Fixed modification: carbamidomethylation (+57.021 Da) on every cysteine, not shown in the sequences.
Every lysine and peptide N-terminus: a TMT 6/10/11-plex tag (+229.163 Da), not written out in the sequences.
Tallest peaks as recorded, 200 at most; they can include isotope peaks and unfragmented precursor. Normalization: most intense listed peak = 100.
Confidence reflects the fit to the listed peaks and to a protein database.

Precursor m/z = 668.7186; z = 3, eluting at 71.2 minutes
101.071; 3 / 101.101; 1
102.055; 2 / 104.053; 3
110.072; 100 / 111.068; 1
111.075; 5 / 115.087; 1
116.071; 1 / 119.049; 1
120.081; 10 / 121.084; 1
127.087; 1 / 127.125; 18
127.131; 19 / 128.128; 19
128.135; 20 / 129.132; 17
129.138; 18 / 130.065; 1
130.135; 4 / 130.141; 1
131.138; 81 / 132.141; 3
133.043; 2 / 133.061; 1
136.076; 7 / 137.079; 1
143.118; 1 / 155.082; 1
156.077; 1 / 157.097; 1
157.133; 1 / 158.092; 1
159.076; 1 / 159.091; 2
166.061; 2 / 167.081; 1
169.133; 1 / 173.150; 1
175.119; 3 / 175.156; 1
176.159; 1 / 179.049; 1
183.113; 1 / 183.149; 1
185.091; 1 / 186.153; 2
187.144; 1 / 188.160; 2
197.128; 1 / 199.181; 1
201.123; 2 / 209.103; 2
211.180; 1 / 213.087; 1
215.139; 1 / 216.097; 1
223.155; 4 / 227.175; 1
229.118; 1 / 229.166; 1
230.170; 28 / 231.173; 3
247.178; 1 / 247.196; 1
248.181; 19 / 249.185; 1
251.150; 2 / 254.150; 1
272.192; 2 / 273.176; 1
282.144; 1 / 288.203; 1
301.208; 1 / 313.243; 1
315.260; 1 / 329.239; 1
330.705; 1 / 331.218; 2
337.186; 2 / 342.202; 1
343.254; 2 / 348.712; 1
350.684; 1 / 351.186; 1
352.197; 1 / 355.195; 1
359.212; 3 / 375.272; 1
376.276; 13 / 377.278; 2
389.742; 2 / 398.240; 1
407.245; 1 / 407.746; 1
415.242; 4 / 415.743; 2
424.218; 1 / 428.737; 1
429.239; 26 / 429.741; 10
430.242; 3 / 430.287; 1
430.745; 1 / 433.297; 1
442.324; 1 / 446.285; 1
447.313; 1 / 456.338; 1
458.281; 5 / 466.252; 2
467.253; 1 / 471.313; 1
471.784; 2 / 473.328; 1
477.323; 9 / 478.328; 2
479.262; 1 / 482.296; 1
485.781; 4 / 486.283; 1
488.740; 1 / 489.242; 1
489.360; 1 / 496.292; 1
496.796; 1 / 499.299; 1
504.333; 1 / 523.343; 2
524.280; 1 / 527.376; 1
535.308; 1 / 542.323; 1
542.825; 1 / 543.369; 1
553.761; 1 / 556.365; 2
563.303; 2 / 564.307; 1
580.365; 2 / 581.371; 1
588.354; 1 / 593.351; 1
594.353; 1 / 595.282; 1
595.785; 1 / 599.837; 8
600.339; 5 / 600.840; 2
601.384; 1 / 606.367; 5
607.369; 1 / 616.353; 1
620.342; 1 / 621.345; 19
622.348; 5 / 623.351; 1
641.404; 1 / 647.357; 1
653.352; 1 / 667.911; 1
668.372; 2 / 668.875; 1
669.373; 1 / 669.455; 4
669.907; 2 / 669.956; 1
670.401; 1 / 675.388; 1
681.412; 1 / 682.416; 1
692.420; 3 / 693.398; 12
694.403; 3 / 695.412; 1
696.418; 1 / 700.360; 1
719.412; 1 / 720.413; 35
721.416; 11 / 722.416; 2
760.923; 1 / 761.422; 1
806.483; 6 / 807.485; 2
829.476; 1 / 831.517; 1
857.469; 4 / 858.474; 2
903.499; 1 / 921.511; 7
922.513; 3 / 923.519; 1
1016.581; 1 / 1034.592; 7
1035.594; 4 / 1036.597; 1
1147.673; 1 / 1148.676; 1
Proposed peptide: EVYVHILDLSETK
Estimated confidence: 99%
Calculated mass: 2003.1345 Da
Precursor mass error: -0.3 ppm
Explained intensity: 77%
Protein match: Dehydrogenase/reductase 12-like a (dhrs12la, I3KBE8)
Observed mass: 2003.134 Da
Residues whose order the peaks leave open: none
Peak identities: 102.055 immonium E, 110.072 immonium H, 111.075 immonium H iso1, 127.125 reporter ion, 127.131 reporter ion, 128.128 reporter ion, 128.135 reporter ion, 129.132 reporter ion, 129.138 reporter ion, 130.135 reporter ion, 130.141 reporter ion, 131.138 reporter ion, 132.141 reporter ion iso1, 136.076 immonium Y, 137.079 immonium Y iso1, 183.113 int(LS-H2O), 199.181 int(IL-CO), 201.123 int(LS), 223.155 int(HI-CO), 227.175 int(IL), 229.118 int(LD), 230.170 intact tag, 231.173 intact tag iso1, 251.150 int(HI), 331.218 a1, 342.202 int(ILD), 359.212 b1, 376.276 y1, 377.278 y1 iso1, 429.239 b5++, 429.741 b5++ iso1, 430.242 b5++ iso2, 430.287 a2, 430.745 b5++ iso3, 458.281 b2, 477.323 y2, 478.328 y2 iso1, 479.262 int(HILD), 485.781 b6++, 486.283 b6++ iso1, 542.323 b7++, 542.825 b7++ iso1, 588.354 y3-H2O, 593.351 a3, 599.837 b8++, 600.339 b8++ iso1, 600.840 b8++ iso2, 606.367 y3, 607.369 y3 iso1, 621.345 b3, 622.348 b3 iso1, 623.351 b3 iso2, 675.388 y4-H2O, 692.420 a4, 693.398 y4, 694.403 y4 iso1, 695.412 y4 iso2, 696.418 y4 iso3, 720.413 b4, 721.416 b4 iso1, 722.416 b4 iso2, 806.483 y5, 807.485 y5 iso1, 829.476 a5, 857.469 b5, 858.474 b5 iso1, 903.499 y6-H2O, 921.511 y6, 922.513 y6 iso1, 923.519 y6 iso2, 1016.581 y7-H2O, 1034.592 y7, 1035.594 y7 iso1, 1036.597 y7 iso2, 1147.673 y8, 1148.676 y8 iso1
Probable second peptide in the scan: EGFHFEETLTGFK [z=3] - 523.343 y2, 563.303 b3, 580.365 y3, 681.412 y4, 700.360 b4

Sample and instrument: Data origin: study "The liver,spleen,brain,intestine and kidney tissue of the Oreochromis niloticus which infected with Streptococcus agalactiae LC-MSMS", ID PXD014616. Sample source (organism): Oreochromis niloticus niloticus. Sample details: fraction: 10. Peptides were generated by digestion with trypsin. The mass spectrometer used was Q Exactive, with HCD as the fragmentation method.